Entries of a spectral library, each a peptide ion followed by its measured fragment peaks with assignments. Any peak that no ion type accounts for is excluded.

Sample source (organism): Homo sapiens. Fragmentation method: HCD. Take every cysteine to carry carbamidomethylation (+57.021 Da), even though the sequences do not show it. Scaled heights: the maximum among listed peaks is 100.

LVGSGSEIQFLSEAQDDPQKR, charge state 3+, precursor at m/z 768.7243
- m_z:120.081 | abundance:4.9 | annotation:Imm-F
- m_z:145.061 | abundance:3.3 | annotation:internal GS
- m_z:175.119 | abundance:8.7 | annotation:y1+
- m_z:185.165 | abundance:100.0 | annotation:a2+
- m_z:213.160 | abundance:30.7 | annotation:b2+
- m_z:242.150 | abundance:5.2 | annotation:internal IQ
- m_z:264.667 | abundance:4.8 | annotation:y4++
- m_z:270.182 | abundance:6.3 | annotation:b3+
- m_z:389.221 | abundance:3.1 | annotation:internal IQF
- m_z:479.240 | abundance:3.0 | annotation:y8++
- m_z:528.327 | abundance:63.1 | annotation:y4+
- m_z:587.282 | abundance:6.6 | annotation:y10++
- m_z:643.354 | abundance:14.9 | annotation:y5+
- m_z:643.821 | abundance:4.6 | annotation:y11++
- m_z:717.357 | abundance:8.6 | annotation:y12++
- m_z:758.382 | abundance:8.3 | annotation:y6+
- m_z:772.875 | abundance:8.4 | annotation:y13-NH3++
- m_z:781.386 | abundance:12.6 | annotation:y13++
- m_z:781.886 | abundance:13.9 | annotation:y13++ isotope
- m_z:837.927 | abundance:13.1 | annotation:y14++
- m_z:886.440 | abundance:10.5 | annotation:y7+
- m_z:902.447 | abundance:8.1 | annotation:y15++
- m_z:945.968 | abundance:7.0 | annotation:y16++
- m_z:957.476 | abundance:14.0 | annotation:y8+
- m_z:974.477 | abundance:14.0 | annotation:y17++
- m_z:1017.996 | abundance:7.6 | annotation:y18++
- m_z:1018.495 | abundance:10.8 | annotation:y18++ isotope
- m_z:1037.500 | abundance:10.1 | annotation:y19-H2O++
- m_z:1046.505 | abundance:87.0 | annotation:y19++
- m_z:1086.518 | abundance:7.8 | annotation:y9+
- m_z:1096.039 | abundance:4.8 | annotation:y20++
- m_z:1096.538 | abundance:8.9 | annotation:y20++ isotope
- m_z:1173.552 | abundance:26.5 | annotation:y10+
- m_z:1286.636 | abundance:14.4 | annotation:y11+
- m_z:1433.712 | abundance:12.1 | annotation:y12+
- m_z:1561.773 | abundance:6.6 | annotation:y13+
Estimated probability: 0.99

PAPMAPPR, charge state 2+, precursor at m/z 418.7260
- m_z:141.103 | abundance:47.7 | annotation:a2+
- m_z:169.098 | abundance:30.2 | annotation:b2+
- m_z:175.119 | abundance:27.6 | annotation:y1+
- m_z:201.106 | abundance:32.9 | annotation:internal PM-CO
- m_z:229.101 | abundance:15.6 | annotation:internal PM
- m_z:300.138 | abundance:11.6 | annotation:internal APM
- m_z:334.681 | abundance:74.7 | annotation:y6++
- m_z:352.197 | abundance:9.2 | annotation:y3-NH3+
- m_z:369.225 | abundance:33.4 | annotation:y3+
- m_z:440.263 | abundance:92.8 | annotation:y4+
- m_z:571.302 | abundance:55.4 | annotation:y5+
- m_z:668.356 | abundance:100.0 | annotation:y6+
- m_z:739.400 | abundance:13.3 | annotation:y7+
Estimated probability: 0.99

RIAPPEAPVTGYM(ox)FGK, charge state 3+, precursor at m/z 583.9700
- m_z:120.081 | abundance:11.6 | annotation:Imm-F
- m_z:129.103 | abundance:14.6 | annotation:y1-H2O+
- m_z:130.087 | abundance:5.3 | annotation:y1-NH3+
- m_z:136.076 | abundance:14.2 | annotation:Imm-Y
- m_z:147.113 | abundance:8.1 | annotation:y1+
- m_z:204.135 | abundance:6.7 | annotation:y2+
- m_z:341.230 | abundance:31.8 | annotation:b3+
- m_z:351.204 | abundance:14.7 | annotation:y3+
- m_z:434.242 | abundance:5.8 | annotation:y4-CH4SO+
- m_z:438.283 | abundance:13.9 | annotation:b4+
- m_z:498.237 | abundance:6.3 | annotation:y4+
- m_z:597.304 | abundance:5.3 | annotation:y5-CH4SO+
- m_z:636.384 | abundance:18.8 | annotation:a6+
- m_z:654.327 | abundance:12.9 | annotation:y6-CH4SO+
- m_z:661.307 | abundance:7.2 | annotation:y5+
- m_z:664.380 | abundance:100.0 | annotation:b6+
- m_z:707.422 | abundance:28.9 | annotation:a7+
- m_z:718.320 | abundance:21.9 | annotation:y6+
- m_z:735.417 | abundance:95.8 | annotation:b7+
- m_z:755.375 | abundance:29.0 | annotation:y7-CH4SO+
- m_z:819.372 | abundance:56.0 | annotation:y7+
- m_z:854.442 | abundance:10.5 | annotation:y8-CH4SO+
- m_z:918.442 | abundance:13.1 | annotation:y8+
- m_z:931.537 | abundance:5.1 | annotation:b9+
- m_z:951.498 | abundance:10.3 | annotation:y9-CH4SO+
- m_z:1015.496 | abundance:16.2 | annotation:y9+
Estimated probability: 0.99

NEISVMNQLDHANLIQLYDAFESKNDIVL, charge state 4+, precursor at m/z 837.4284
- m_z:110.072 | abundance:4.1 | annotation:Imm-H
- m_z:120.082 | abundance:8.1 | annotation:Imm-F
- m_z:136.076 | abundance:17.5 | annotation:Imm-Y
- m_z:201.124 | abundance:5.8 | annotation:internal IS
- m_z:216.099 | abundance:59.4 | annotation:a2+
- m_z:226.083 | abundance:22.1 | annotation:b2-H2O+
- m_z:242.150 | abundance:5.5 | annotation:internal QL
- m_z:244.094 | abundance:100.0 | annotation:b2+
- m_z:357.177 | abundance:46.5 | annotation:b3+
- m_z:426.199 | abundance:7.6 | annotation:b4-H2O+
- m_z:444.212 | abundance:6.2 | annotation:b4+
- m_z:520.244 | abundance:6.2 | annotation:internal QLYD
- m_z:532.794 | abundance:4.6 | annotation:y9++
- m_z:568.310 | abundance:17.1 | annotation:y10++
- m_z:573.339 | abundance:8.3 | annotation:y5+
- m_z:701.434 | abundance:6.6 | annotation:y6+
- m_z:763.890 | abundance:5.4 | annotation:y13++
- m_z:788.465 | abundance:16.2 | annotation:y7+
- m_z:827.933 | abundance:6.1 | annotation:y14++
- m_z:917.510 | abundance:22.8 | annotation:y8+
- m_z:935.478 | abundance:25.0 | annotation:y24+++
- m_z:968.504 | abundance:17.2 | annotation:y25+++
- m_z:997.511 | abundance:46.7 | annotation:y26+++
- m_z:1029.523 | abundance:6.0 | annotation:b9+
- m_z:1033.550 | abundance:8.6 | annotation:y18++
- m_z:1035.201 | abundance:23.1 | annotation:y27+++
- m_z:1064.575 | abundance:27.2 | annotation:y9+
- m_z:1135.609 | abundance:12.9 | annotation:y10+
- m_z:1150.563 | abundance:7.9 | annotation:y20-H2O++
- m_z:1250.632 | abundance:29.0 | annotation:y11+
- m_z:1413.704 | abundance:19.7 | annotation:y12+
Estimated probability: 0.99